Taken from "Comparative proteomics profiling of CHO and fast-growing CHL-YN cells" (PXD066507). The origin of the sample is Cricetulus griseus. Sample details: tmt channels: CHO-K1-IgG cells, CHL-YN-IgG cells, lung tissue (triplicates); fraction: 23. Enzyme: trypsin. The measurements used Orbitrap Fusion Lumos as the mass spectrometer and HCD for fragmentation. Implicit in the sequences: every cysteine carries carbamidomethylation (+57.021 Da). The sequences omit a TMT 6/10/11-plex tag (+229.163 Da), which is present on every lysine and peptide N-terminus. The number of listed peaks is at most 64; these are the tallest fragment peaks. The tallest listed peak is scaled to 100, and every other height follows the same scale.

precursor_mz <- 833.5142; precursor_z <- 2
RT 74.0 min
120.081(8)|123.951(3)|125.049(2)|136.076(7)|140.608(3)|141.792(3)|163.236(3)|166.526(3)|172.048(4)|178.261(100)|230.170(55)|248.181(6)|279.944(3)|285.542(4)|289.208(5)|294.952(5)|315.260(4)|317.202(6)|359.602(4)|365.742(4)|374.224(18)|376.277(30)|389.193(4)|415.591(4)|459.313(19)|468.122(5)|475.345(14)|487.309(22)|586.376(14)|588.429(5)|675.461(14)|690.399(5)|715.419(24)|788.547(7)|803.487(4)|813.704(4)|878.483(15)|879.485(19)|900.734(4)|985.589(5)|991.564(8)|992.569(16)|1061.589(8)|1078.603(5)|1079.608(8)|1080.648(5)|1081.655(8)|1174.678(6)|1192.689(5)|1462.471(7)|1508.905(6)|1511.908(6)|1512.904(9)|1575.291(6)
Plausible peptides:
  SGIVEYLSLVK	99%
Modified residues: only the fixed ones
Chemical formula: C72[13C]8H134N14[15N]2O21
Theoretical neutral mass: 1665.0119 Da
From protein: DNA primase (Prim1, A0A9J7J944)
Protein's organism: Cricetulus griseus
Order taken from the database: none
Peak assignments:
- y1 +K, 376.277
- y2 +V, 475.345
- y3 +L, 588.429
- y4 +S, 675.461
- y5 +L, 788.547
- y7 +EY, 1080.648
- b1 +S, 317.202
- b2 +G, 374.224
- b3 +I, 487.309
- b4 +V, 586.376
- b5 +E, 715.419
- b6 +Y, 878.483
- b7 +L, 991.564
- b8 +S, 1078.603
- a1, 289.208
- a3, 459.313
- Imm-Y, 136.076
- cleaved tag, 230.170